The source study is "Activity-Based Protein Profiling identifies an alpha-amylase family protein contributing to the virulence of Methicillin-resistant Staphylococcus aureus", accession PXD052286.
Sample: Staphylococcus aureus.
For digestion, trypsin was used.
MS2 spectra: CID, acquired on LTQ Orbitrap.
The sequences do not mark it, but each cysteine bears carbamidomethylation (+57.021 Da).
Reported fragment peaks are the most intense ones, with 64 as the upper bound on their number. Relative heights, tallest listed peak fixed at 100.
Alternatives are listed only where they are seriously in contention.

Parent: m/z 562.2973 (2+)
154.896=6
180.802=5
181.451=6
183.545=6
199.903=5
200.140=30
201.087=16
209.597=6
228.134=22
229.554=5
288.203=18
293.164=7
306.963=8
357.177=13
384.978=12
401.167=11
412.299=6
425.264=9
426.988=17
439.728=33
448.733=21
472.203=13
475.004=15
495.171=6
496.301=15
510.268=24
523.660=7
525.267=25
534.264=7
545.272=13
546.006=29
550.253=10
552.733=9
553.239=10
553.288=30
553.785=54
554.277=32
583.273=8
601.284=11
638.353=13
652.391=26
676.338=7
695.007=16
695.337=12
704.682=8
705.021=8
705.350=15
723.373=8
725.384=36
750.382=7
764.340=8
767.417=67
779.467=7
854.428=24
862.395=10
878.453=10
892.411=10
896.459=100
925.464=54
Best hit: NIEN[Deamidated]GVAHIR 0.99
Mods: deamidation on N4
Elemental formula: C47H78N16O16
Calculated monoisotopic mass: 1122.5782 Da
Mass error: +1.7 ppm
Cleavages seen: 6 of 9
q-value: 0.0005
Protein's organism: Staphylococcus aureus
Measured neutral mass: 1122.580 Da
Residues whose order the peaks leave open: N1-I2, G5-V6, I9-R10
Matched peaks:
- 200.140: a2+
- 228.134: b2+
- 288.203: y2+
- 357.177: b3+
- 401.167: EN[Deamidated]GV internal
- 425.264: y3+
- 439.728: y8-H2O++
- 448.733: y8++
- 472.203: b4+
- 496.301: y4+
- 553.288: p-H2O++
- 553.785: p-NH3++
- 652.391: y6+
- 767.417: y7+
- 878.453: y8-H2O+
- 896.459: y8+